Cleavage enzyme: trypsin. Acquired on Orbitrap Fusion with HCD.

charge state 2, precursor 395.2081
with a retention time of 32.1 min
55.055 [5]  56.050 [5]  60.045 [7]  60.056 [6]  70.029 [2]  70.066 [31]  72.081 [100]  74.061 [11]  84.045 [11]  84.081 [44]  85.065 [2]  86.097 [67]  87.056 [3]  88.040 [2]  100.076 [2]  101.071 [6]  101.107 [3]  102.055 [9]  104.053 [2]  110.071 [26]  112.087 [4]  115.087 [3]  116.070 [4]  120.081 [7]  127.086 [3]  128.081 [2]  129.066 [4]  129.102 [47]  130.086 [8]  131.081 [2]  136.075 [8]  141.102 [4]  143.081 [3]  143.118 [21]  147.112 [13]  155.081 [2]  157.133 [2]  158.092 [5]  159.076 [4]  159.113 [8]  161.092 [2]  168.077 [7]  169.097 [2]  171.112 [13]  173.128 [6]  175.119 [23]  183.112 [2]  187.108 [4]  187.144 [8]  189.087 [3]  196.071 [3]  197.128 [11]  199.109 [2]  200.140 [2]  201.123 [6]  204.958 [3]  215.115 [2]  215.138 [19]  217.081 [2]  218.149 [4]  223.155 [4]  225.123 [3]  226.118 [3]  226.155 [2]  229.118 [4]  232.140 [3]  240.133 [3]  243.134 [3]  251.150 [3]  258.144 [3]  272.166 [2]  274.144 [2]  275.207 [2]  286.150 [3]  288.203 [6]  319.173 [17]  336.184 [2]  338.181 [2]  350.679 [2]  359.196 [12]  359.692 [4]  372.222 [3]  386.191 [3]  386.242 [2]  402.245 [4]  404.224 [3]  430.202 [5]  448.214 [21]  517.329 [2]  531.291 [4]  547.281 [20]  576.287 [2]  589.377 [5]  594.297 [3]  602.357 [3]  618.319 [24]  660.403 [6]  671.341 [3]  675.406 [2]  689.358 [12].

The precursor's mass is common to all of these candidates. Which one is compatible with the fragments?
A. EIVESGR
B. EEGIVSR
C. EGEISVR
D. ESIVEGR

A - EIVESGR. Matched b and y ions by option: 7 for A, 1 for B, 1 for C and 3 for D.

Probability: 0.95
Identified fragments: {"y1+": 175.119, "y2+": 232.140, "y3+": 319.173, "y4+": 448.214, "y5+": 547.281, "y5++": 274.144, "b2+": 243.134, "y1-NH3+": 158.092, "y2-NH3+": 215.115, "y4-H2O+": 430.202, "b2-H2O+": 225.123, "a1+": 102.055, "a2+": 215.138, "immonium S": 60.045, "immonium V": 72.081, "immonium E-H2O": 84.045, "immonium L/I": 86.097, "immonium R-NH3": 112.087}